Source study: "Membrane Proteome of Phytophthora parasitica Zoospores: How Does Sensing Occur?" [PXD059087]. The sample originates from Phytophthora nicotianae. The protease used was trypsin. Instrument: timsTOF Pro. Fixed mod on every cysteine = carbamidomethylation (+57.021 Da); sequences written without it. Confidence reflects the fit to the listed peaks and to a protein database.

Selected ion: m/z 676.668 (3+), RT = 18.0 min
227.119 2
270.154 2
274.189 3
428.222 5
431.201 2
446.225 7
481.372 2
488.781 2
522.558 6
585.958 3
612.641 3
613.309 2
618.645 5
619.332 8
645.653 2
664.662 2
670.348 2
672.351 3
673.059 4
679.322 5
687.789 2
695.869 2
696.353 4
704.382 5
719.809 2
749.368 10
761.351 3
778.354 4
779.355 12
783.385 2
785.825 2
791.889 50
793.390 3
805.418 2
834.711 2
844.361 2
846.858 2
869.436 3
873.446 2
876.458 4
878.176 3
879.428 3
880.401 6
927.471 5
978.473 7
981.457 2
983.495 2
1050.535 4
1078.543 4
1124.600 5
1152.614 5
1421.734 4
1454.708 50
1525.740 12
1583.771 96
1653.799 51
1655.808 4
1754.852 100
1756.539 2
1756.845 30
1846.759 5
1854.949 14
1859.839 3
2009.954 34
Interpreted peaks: 274.189: y2 | 778.354: y7 | 978.473: y9 | 679.322: y12²⁺ | 1454.708: y13 | 1525.740: y14 | 791.889: y15²⁺ | 1653.799: y16 | 1754.852: y17 | 927.471: y18²⁺ | 618.645: y18³⁺ | 446.225: b5 | 1050.535: b11 | 431.201: y8-H2O²⁺ | 783.385: y15-NH3²⁺ | 428.222: b5-H2O
Top candidate: SSVTAGAPEHLVTTGGECVR, probability 99%
Elemental formula: C83H138N26O31S
Share of listed intensity explained: 49%
Bonds covered: 10 of 19
Precursor neutral mass: 2026.982 Da
Termini: one end was not made by the enzyme
Stretches of unproven order: E9-L11, V12-T13, T14-C18, V19-R20